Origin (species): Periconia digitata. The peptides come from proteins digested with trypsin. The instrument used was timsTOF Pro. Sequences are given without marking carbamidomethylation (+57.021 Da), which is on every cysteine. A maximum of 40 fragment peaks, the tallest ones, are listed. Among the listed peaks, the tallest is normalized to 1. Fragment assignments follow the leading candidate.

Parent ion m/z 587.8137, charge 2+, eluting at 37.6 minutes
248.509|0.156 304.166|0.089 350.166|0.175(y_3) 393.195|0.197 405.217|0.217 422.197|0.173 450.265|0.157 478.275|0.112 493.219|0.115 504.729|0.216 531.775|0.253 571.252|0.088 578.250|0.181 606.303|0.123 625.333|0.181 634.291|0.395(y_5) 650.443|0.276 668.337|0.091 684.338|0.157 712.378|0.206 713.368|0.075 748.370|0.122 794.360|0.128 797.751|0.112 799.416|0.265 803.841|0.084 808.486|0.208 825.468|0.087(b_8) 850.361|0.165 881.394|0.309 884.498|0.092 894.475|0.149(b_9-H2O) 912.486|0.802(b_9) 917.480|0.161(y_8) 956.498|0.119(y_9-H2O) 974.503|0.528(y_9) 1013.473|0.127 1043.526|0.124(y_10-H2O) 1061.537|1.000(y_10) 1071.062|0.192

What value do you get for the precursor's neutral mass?
Evaluating 2 × (m/z − 1.00728) gives 1173.613 Da.

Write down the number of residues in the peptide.
11 residues in total.

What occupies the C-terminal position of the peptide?
F = phenylalanine.

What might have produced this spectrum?
LSGGILHFSPF, confident, 99%

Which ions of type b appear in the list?
b8 and b9.

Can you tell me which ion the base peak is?
m/z 1061.537 = y_10; the last 10 residues (SGGILHFSPF), charge 1+.